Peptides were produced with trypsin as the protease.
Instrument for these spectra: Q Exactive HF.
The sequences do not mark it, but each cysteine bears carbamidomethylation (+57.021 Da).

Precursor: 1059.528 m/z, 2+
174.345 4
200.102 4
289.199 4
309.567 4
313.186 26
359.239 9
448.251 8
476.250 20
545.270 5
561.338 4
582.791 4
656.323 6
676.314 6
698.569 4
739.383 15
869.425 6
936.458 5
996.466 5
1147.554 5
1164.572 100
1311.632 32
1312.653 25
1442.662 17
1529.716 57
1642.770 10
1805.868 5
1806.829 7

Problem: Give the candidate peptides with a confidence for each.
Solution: LAQYISMFPAQEHNEALR
Probability: 0.99

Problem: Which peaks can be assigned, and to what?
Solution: 200.102 [int(AQ)], 313.186 [b3], 359.239 [y3], 448.251 [a4], 476.250 [b4], 582.791 [y10²⁺], 656.323 [y11²⁺], 739.383 [y6], 936.458 [b8-H2O], 996.466 [y8], 1147.554 [y10-NH3], 1164.572 [y10], 1311.632 [y11], 1442.662 [y12], 1529.716 [y13], 1642.770 [y14], 1805.868 [y15]